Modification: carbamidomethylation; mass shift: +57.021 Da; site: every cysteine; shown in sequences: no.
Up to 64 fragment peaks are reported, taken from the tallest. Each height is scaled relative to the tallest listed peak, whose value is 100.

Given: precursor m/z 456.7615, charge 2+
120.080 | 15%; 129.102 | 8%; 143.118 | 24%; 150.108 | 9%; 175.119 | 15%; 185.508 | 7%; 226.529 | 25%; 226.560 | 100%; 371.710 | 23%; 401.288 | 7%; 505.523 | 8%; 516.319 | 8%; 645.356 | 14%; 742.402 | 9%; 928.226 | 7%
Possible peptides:
1. GLPEDLIR: 0.99
PTMs: none
Formula: C40H69N11O13
Cleavages seen: 5 of 7
Neutral mass: 911.508 Da
Assignments:
a2: 143.118
y1: 175.119
y6(2+): 371.710
y3: 401.288
y4: 516.319
y5: 645.356
y6: 742.402

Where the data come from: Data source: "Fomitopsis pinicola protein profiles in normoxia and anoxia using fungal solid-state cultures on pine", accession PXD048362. Sample from Fomitopsis pinicola. Proteins were cut into peptides with trypsin. Instrument for these spectra: Orbitrap Exploris 480.